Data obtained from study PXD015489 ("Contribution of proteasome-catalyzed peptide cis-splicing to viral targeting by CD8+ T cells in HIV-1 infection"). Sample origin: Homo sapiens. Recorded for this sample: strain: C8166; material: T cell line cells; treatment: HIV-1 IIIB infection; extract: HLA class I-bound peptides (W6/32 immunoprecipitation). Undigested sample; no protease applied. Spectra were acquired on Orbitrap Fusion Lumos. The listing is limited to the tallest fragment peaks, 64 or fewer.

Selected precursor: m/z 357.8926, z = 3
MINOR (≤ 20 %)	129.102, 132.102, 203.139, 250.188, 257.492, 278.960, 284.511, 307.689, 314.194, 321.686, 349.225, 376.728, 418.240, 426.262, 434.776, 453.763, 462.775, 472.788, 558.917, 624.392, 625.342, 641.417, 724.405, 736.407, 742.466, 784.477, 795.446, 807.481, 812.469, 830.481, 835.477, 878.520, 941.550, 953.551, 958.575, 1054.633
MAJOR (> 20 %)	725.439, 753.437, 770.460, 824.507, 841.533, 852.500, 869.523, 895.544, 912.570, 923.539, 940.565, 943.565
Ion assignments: a8 (912.570); b6-NH3 (753.437); b7-NH3 (852.500); b8-NH3 (923.539); y8 (943.565); b8 (940.565); b6 (770.460); a7 (841.533); b7 (869.523); y1 (132.102); y7 (830.481); a6 (742.466); b7-H2O^2+ (426.262); b5-NH3 (624.392); y7-H2O (812.469); b5 (641.417); y2 (203.139); b6-H2O^2+ (376.728)
Potential peptides:
  KIRSREVAL	almost certain, 99%
PTMs: none | Monoisotopic mass: 1070.6560 Da | Mass error: -0.1 ppm | Cleavages seen: 6 of 8 | Measured neutral mass: 1070.656 Da | Order not fixed by the main ion series: R3-R5